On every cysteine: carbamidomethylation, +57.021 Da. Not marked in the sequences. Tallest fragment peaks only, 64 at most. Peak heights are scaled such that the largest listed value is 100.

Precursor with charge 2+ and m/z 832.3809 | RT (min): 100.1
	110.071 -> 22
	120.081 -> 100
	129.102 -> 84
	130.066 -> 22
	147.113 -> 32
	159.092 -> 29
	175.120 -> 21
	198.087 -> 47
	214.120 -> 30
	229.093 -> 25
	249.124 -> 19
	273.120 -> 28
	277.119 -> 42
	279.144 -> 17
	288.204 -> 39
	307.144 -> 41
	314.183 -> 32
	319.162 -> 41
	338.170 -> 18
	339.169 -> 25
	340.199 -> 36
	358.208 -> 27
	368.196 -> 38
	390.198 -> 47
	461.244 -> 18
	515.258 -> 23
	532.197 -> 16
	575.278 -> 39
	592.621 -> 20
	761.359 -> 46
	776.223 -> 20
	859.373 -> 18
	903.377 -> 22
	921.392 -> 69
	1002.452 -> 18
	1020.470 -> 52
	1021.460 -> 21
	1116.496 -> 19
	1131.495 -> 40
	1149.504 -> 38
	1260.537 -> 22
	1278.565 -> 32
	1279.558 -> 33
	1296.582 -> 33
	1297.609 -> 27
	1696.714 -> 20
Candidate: GT(-h2o)GGIFEVCWNAAGDK (very low); alternatively GTGGIFE(-h2o)VCWNAAGDK (very low)
The fragments leave the site open.
Annotated peaks for the leading candidate: immonium F at 120.08, y1-H2O at 129.10, y8 at 921.39, y9 at 1020.47, b3 at 198.09, y4 at 390.20, y7 at 761.36, FE internal at 277.12, y3 at 319.16, y10-H2O at 1131.50, y6 at 575.28, y10 at 1149.50, b5 at 368.20, a5 at 340.20, y11-NH3 at 1279.56, y11 at 1296.58, y11-H2O at 1278.57, y1 at 147.11, immonium W at 159.09, b6 at 515.26, y8-H2O at 903.38, FE-CO internal at 249.12, y9-H2O at 1002.45, y5 at 461.24, CWNA internal at 532.20

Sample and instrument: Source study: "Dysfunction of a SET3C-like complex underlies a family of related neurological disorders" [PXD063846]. Material from Mus musculus was analysed. Sample details: strain: Flp-In T-REx 293; material: cells; genotype: TBLR1 knockout; treatment: bait: wild-type TBLR1-mCherry. The digesting enzyme was trypsin. How were the ions fragmented? By HCD.